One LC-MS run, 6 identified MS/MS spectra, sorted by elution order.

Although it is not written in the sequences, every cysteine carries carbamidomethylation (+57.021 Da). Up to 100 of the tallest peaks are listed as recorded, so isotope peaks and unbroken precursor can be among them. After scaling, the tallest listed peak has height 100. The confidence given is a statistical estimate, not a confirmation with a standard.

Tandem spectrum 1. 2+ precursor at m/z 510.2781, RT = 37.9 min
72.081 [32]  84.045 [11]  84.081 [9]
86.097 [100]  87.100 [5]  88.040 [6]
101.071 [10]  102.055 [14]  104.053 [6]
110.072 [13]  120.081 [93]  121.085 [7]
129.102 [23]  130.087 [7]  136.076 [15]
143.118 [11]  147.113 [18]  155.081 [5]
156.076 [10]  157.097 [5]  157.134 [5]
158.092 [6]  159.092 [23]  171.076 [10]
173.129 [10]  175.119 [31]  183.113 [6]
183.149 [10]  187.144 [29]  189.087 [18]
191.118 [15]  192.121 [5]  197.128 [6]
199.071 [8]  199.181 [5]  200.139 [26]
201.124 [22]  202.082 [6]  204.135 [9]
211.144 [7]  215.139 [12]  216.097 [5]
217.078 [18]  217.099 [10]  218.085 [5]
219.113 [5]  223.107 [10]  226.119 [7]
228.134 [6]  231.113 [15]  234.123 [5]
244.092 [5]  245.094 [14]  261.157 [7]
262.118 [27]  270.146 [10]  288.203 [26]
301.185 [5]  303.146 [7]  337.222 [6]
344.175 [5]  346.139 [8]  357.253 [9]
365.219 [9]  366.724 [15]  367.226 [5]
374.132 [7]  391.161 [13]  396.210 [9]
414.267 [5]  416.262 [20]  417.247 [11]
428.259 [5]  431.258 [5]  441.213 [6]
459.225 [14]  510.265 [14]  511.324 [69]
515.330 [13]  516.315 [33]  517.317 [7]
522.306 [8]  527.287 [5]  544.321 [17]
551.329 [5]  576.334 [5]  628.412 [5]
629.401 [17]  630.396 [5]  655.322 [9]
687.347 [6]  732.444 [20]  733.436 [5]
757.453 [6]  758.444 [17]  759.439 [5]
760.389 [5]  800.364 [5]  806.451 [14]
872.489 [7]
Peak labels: 175.119 = y1, 288.203 = y2, 417.247 = y3, 516.315 = y4, 629.401 = y5, 758.444 = y6, 872.489 = y7, 262.118 = b2, 391.161 = b3, 158.092 = y1-NH3, 245.094 = b2-NH3, 374.132 = b3-NH3, 234.123 = a2, 72.081 = V immonium, 84.045 = E-H2O immonium, 86.097 = L/I immonium, 102.055 = E immonium, 120.081 = F immonium, 87.100 = L/I immonium M+1, 121.085 = F immonium M+1, 517.317 = y4 M+1
Leading candidate: FNEIVQ(deam)LR
ID confidence: high
Calculated monoisotopic mass: 1018.5447 Da
Error: -3.0 ppm
Backbone bonds with an ion: 7 of 7

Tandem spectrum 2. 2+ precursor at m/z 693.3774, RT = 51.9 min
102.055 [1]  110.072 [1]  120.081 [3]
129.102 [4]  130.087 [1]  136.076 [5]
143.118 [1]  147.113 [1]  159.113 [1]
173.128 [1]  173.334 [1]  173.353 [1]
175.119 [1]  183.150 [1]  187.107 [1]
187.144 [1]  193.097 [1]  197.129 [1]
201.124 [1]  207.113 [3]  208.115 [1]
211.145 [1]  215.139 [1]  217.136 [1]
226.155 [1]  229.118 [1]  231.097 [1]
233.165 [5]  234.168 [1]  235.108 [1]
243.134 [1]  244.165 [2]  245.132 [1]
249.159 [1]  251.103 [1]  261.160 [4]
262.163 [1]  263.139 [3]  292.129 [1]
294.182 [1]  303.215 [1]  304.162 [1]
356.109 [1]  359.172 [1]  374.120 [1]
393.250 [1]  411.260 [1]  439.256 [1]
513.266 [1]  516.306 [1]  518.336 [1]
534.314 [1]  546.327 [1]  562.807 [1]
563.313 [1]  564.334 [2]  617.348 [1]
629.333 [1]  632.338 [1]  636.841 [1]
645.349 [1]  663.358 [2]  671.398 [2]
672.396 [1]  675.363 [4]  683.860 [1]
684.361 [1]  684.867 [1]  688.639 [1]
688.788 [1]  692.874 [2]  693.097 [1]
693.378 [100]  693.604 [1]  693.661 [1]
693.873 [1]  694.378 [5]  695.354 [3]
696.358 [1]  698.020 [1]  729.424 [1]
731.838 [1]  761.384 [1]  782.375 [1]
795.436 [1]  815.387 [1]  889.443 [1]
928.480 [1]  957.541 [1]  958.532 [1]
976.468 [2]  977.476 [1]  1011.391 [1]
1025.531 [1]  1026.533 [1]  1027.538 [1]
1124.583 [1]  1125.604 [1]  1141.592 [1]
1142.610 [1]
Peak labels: 147.113 = y1, 244.165 = y2, 795.436 = y6, 1025.531 = y8, 513.266 = y8²⁺, 1124.583 = y9, 562.807 = y9²⁺, 261.160 = b2, 1141.592 = b9, 129.102 = y1-H2O, 130.087 = y1-NH3, 226.155 = y2-H2O, 233.165 = a2, 683.860 = precursor-H2O²⁺, 684.361 = precursor-NH3²⁺, 692.874 = precursor²⁺, 102.055 = E immonium, 120.081 = F immonium, 234.168 = a2 M+1, 262.163 = b2 M+1, 563.313 = y9²⁺ M+1, 684.867 = precursor-NH3²⁺ M+1, 693.378 = precursor²⁺ M+1, 1026.533 = y8 M+1, 1027.538 = y8 M+2
Leading candidate: LFVTEFFKEPK picked at isotope +1
ID confidence: very high
Calculated monoisotopic mass: 1383.7438 Da
Backbone bonds with an ion: 5 of 10

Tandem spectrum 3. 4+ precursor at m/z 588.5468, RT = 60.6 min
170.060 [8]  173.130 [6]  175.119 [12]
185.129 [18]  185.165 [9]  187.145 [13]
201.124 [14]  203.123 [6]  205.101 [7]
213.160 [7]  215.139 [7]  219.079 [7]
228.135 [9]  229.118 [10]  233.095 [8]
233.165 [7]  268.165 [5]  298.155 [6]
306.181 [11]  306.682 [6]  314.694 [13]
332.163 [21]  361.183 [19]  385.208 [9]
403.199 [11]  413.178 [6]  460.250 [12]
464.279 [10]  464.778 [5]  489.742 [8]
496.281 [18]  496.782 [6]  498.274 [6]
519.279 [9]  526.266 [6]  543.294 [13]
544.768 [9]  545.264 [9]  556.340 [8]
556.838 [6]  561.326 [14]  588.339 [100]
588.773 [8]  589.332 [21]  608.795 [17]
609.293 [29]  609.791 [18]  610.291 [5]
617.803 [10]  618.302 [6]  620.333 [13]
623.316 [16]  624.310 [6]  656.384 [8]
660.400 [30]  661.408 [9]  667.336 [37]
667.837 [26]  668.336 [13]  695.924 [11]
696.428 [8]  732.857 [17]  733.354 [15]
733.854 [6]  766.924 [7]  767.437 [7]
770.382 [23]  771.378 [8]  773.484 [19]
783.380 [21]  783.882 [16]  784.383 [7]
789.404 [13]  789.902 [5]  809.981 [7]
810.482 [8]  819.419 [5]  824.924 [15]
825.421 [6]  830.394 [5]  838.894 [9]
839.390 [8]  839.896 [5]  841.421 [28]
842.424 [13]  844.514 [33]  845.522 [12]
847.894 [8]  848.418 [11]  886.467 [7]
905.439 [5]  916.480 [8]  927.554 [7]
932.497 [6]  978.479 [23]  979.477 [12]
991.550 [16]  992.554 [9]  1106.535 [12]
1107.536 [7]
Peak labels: 175.119 = y1, 361.183 = y3, 460.250 = y4, 623.316 = y5, 770.382 = y6, 841.421 = y7, 978.479 = y8, 489.742 = y8²⁺, 1106.535 = y9, 617.803 = y10²⁺, 667.336 = y11²⁺, 732.857 = y12²⁺, 783.380 = y13²⁺, 847.894 = y14²⁺, 543.294 = b4, 656.384 = b5, 886.467 = b7, 544.768 = y9-H2O²⁺, 608.795 = y10-H2O²⁺, 609.293 = y10-NH3²⁺, 838.894 = y14-H2O²⁺, 298.155 = b2-NH3, 413.178 = b3-NH3, 526.266 = b4-NH3, 332.163 = TMV internal, 609.791 = y10-NH3²⁺ M+1, 610.291 = y10-NH3²⁺ M+2, 618.302 = y10²⁺ M+1, 667.837 = y11²⁺ M+1, 668.336 = y11²⁺ M+2, 733.354 = y12²⁺ M+1, 733.854 = y12²⁺ M+2, 783.882 = y13²⁺ M+1, 784.383 = y13²⁺ M+2, 839.390 = y14-H2O²⁺ M+1, 839.896 = y14-H2O²⁺ M+2, 842.424 = y7 M+1, 979.477 = y8 M+1, 1107.536 = y9 M+1
Leading candidate: WKDLIETMVQQHAFYVGER picked at isotope +1
ID confidence: very high
Calculated monoisotopic mass: 2349.1576 Da
Backbone bonds with an ion: 14 of 18

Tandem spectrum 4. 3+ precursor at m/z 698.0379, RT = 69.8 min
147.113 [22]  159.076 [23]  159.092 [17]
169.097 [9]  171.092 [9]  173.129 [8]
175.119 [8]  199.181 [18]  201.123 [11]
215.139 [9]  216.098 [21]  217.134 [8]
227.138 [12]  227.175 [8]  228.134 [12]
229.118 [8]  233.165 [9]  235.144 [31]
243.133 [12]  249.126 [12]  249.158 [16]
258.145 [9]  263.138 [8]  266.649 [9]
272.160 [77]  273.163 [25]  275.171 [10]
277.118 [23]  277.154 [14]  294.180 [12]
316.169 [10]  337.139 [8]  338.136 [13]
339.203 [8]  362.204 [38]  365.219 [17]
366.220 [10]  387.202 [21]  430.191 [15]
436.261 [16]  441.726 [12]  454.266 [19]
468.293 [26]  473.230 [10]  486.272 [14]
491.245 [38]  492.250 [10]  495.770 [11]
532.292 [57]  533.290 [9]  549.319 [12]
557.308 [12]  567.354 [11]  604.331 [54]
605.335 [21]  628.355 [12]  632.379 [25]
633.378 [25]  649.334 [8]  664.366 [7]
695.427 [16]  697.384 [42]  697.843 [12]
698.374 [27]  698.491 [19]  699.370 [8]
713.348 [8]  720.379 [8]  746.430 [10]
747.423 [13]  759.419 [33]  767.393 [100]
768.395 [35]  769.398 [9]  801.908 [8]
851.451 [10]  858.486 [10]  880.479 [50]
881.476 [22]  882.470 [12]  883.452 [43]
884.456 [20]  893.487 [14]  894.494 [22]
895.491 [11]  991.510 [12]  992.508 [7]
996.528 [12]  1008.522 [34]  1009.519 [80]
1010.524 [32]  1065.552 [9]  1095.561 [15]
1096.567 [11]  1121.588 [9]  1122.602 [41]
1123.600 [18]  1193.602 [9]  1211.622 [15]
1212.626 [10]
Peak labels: 147.113 = y1, 275.171 = y2, 362.204 = y3, 491.245 = y4, 604.331 = y5, 767.393 = y6, 880.479 = y7, 1095.561 = y9, 454.266 = b5, 567.354 = b6, 883.452 = b9, 996.528 = b10, 1211.622 = b12, 258.145 = y2-NH3, 473.230 = y4-H2O, 991.510 = y8-NH3, 495.770 = y8-H2O²⁺, 664.366 = b7-NH3, 1065.552 = b11-H2O, 430.191 = LNSD internal, 492.250 = y4 M+1, 605.335 = y5 M+1, 768.395 = y6 M+1, 769.398 = y6 M+2, 881.476 = y7 M+1, 884.456 = b9 M+1, 992.508 = y8-NH3 M+1, 1096.567 = y9 M+1, 1212.626 = b12 M+1
Leading candidate: IGPSVLNSDLSQLYLESQK picked at isotope +1
ID confidence: very high
Calculated monoisotopic mass: 2090.0895 Da
Backbone bonds with an ion: 11 of 18

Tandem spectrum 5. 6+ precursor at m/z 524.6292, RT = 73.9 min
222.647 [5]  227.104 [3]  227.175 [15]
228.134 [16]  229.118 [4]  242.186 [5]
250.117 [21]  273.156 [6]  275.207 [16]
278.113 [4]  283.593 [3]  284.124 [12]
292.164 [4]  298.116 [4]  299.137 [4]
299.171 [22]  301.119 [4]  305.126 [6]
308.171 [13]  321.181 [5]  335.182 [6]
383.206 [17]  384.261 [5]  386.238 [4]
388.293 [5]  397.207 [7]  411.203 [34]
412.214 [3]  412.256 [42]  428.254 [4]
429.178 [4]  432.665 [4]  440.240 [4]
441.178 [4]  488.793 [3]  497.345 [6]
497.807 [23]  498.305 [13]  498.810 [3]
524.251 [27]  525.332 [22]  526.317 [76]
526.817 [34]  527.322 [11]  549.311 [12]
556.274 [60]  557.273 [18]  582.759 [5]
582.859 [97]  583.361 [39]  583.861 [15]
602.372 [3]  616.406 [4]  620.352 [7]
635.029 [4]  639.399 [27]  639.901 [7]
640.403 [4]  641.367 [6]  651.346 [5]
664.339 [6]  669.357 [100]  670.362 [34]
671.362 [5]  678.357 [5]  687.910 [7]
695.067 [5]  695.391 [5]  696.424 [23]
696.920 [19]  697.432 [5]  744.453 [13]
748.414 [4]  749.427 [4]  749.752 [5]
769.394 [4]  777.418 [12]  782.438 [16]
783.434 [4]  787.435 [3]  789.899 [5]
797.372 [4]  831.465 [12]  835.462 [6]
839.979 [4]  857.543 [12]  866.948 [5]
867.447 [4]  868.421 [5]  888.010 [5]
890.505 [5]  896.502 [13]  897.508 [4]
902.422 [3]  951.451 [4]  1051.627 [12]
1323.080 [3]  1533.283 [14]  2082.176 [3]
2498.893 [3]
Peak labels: 275.207 = y2, 388.293 = y3, 616.406 = y5, 744.453 = y6, 857.543 = y7, 497.807 = y8²⁺, 1051.627 = y9, 526.317 = y9²⁺, 582.859 = y10²⁺, 639.399 = y11²⁺, 696.424 = y12²⁺, 839.979 = y15²⁺, 695.067 = y18³⁺, 749.427 = y19³⁺, 787.435 = y20³⁺, 273.156 = b3, 556.274 = b6, 669.357 = b7, 335.182 = b7²⁺, 782.438 = b8, 488.793 = y8-H2O²⁺, 687.910 = y12-NH3²⁺, 831.465 = y15-NH3²⁺, 888.010 = y16-NH3²⁺, 651.346 = b7-H2O, 383.206 = b8-NH3²⁺, 866.948 = b16-H2O²⁺, 641.367 = a7, 227.175 = LL internal, 228.134 = LN internal, 229.118 = DL internal, 242.186 = KI internal, 250.117 = NY-CO internal, 278.113 = NY internal, 284.124 = PAD internal, 292.164 = YK internal, 308.171 = IGH internal, 397.207 = PADL internal, 428.254 = KIDA internal, 441.178 = NYY internal, 498.305 = y8²⁺ M+1, 498.810 = y8²⁺ M+2, 526.817 = y9²⁺ M+1, 527.322 = y9²⁺ M+2, 557.273 = b6 M+1, 583.361 = y10²⁺ M+1, 583.861 = y10²⁺ M+2, 639.901 = y11²⁺ M+1, 640.403 = y11²⁺ M+2, 670.362 = b7 M+1, 671.362 = b7 M+2, 696.920 = y12²⁺ M+1, 867.447 = b16-H2O²⁺ M+1
Leading candidate: SGKPADLLNYYKIDATNIIGHIQEVLKK picked at isotope +1
ID confidence: very high
Calculated monoisotopic mass: 3140.7234 Da
Backbone bonds with an ion: 17 of 27

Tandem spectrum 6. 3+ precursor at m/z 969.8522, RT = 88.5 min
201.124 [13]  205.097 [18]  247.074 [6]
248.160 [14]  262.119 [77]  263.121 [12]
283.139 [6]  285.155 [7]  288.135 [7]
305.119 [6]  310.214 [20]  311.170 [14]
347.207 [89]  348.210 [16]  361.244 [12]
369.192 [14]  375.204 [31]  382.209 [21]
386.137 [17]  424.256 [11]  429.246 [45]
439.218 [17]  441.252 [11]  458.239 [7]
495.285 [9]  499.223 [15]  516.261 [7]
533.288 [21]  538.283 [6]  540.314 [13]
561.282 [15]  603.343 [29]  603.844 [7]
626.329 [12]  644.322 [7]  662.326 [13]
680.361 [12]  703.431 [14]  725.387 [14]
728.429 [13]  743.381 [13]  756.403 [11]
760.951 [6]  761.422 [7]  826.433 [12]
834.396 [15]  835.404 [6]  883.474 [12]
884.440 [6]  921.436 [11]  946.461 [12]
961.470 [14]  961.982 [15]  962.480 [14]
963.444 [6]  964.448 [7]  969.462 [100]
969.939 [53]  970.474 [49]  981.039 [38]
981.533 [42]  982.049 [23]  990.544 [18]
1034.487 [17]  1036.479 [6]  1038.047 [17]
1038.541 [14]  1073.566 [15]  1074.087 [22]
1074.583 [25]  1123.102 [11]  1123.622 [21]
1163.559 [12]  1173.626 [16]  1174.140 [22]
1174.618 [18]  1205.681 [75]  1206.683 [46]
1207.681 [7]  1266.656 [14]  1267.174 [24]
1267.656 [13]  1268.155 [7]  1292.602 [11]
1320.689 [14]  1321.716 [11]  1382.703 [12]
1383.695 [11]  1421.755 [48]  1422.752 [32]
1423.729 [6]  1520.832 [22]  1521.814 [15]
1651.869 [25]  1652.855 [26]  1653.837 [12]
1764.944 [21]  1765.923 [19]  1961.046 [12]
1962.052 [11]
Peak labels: 248.160 = y2, 361.244 = y3, 703.431 = y6, 1205.681 = y10, 603.343 = y10²⁺, 1320.689 = y11, 1421.755 = y12, 1520.832 = y13, 1651.869 = y14, 826.433 = y14²⁺, 1764.944 = y15, 1961.046 = y17, 981.039 = y17²⁺, 1038.047 = y18²⁺, 1073.566 = y19²⁺, 1123.102 = y20²⁺, 1173.626 = y21²⁺, 1266.656 = y22²⁺, 205.097 = b2, 262.119 = b3, 375.204 = b4, 561.282 = b5, 662.326 = b6, 946.461 = b9, 644.322 = b6-H2O, 743.381 = b7-H2O, 347.207 = a4, 533.288 = a5, 201.124 = TV internal, 283.139 = ANP internal, 285.155 = VAN internal, 288.135 = WT internal, 310.214 = PVL internal, 311.170 = NPV internal, 382.209 = VANP internal, 424.256 = NPVL internal, 441.252 = PVLM internal, 458.239 = GIWT internal, 263.121 = b3 M+1, 348.210 = a4 M+1, 603.844 = y10²⁺ M+1, 981.533 = y17²⁺ M+1, 1038.541 = y18²⁺ M+1, 1206.683 = y10 M+1, 1207.681 = y10 M+2, 1422.752 = y12 M+1, 1962.052 = y17 M+1
Leading candidate: FGGIWTVANPVLMVTDPEYIKDVLTK picked at isotope +1
ID confidence: very high
Calculated monoisotopic mass: 2905.5300 Da
Backbone bonds with an ion: 17 of 25

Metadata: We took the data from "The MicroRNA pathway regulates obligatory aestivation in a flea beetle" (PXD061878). The specimen is from Psylliodes chrysocephalus. Sample details: material: whole body, adult females (pool of 4). Proteins were cut into peptides with trypsin. The instrument was Q Exactive, and the fragmentation method was HCD.